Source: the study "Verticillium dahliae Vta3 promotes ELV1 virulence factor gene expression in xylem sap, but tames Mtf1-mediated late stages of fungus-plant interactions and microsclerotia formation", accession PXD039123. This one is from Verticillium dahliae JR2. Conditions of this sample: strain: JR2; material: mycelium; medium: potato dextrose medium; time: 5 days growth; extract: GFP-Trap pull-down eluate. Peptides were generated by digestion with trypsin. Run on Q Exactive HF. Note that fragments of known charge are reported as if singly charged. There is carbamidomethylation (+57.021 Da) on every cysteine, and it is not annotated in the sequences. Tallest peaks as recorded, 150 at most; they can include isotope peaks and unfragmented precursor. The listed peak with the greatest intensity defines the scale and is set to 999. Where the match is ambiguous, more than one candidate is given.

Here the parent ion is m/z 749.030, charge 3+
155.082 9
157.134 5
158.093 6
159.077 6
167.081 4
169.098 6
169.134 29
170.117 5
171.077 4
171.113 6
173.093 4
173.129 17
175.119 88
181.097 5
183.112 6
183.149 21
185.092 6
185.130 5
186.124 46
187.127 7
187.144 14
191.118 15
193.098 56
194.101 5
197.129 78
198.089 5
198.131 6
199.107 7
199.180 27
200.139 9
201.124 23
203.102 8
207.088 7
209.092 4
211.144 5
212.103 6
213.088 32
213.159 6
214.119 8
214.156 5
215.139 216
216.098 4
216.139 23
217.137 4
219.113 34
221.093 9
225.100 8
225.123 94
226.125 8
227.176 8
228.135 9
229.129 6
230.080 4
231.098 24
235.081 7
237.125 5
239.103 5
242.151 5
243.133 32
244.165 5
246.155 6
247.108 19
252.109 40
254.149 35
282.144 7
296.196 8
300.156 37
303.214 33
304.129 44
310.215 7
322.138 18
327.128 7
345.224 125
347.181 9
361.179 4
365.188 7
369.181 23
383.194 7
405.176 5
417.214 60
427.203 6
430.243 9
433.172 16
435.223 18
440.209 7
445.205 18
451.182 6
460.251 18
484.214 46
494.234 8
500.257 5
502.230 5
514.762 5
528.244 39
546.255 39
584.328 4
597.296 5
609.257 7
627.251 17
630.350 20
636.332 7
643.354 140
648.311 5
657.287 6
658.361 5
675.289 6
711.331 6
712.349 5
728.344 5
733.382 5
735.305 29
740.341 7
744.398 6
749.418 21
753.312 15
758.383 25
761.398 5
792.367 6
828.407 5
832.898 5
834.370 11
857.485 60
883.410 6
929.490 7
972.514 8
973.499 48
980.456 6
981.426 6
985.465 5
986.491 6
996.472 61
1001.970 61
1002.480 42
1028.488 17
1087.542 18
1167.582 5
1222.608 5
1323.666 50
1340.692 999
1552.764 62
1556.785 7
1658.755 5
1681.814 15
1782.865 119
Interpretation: ELGYTEPDPRDDLNGLDVAR
P(correct): 99%
Modifications: none; Share of listed intensity explained: 64%; Bonds covered: 15 of 19; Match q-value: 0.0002; Protein: Homoserine dehydrogenase (BJF96_g3036, A0A2J8CAD4); Protein positions: 208-227; Organism: Verticillium dahliae; Precursor neutral mass: 2244.068 Da
Annotated peaks:
175.119 y1
246.155 y2
345.224 y3
460.251 y4
630.350 y6
744.398 y7
857.485 y8
972.514 y9
1087.542 y10
1340.692 y12
1552.764 y14
1681.814 y15
1782.865 y16
1001.970 y18^2
243.133 b2
300.156 b3
158.093 y1-17
229.129 y2-17
1323.666 y12-17
832.898 y15-17^2
225.123 b2-18
282.144 b3-18
445.205 b4-18
546.255 b5-18
215.139 a2
171.113 int. LG
185.092 int. PD-28
193.098 int. GY-28
200.139 int. LN-28
203.102 int. TE-28
213.088 int. PD
221.093 int. GY
228.135 int. LN
231.098 int. TE
304.129 int. GYT-18
322.138 int. GYT
435.223 int. LGYT
451.182 int. GYTE
484.214 int. DPRD
597.296 int. PRDDL
194.101 int. GY-28 13C
226.125 b2-18 13C
1002.480 y18^2 13C